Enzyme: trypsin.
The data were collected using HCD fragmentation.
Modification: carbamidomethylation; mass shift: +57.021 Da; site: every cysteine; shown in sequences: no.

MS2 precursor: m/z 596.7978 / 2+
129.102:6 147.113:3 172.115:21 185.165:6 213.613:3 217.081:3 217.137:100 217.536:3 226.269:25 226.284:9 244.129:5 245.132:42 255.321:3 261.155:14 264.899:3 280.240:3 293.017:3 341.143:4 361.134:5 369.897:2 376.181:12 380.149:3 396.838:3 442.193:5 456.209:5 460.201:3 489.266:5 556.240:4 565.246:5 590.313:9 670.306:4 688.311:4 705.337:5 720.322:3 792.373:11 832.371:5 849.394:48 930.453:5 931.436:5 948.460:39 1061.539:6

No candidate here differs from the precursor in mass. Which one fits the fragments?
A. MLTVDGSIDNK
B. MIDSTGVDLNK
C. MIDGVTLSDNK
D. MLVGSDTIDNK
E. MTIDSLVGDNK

Answer: D
b and y ions matched: 7 for A, 6 for B, 6 for C, 11 for D and 4 for E.

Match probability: 99%
Fragment annotation:
| m/z | ion |
|---|---|
| 217.14 | a2 |
| 849.39 | y8 |
| 245.13 | b2 |
| 948.46 | y9 |
| 261.16 | y2 |
| 376.18 | y3 |
| 792.37 | y7 |
| 590.31 | y5 |
| 1061.54 | y10 |
| 129.10 | y1-H2O |
| 489.27 | y4 |
| 930.45 | y9-H2O |
| 705.34 | y6 |
| 361.13 | internal GSDT |
| 931.44 | y9-NH3 |
| 244.13 | y2-NH3 |
| 832.37 | y8-NH3 |
| 688.31 | y6-NH3 |
| 147.11 | y1 |
| 217.08 | internal DT |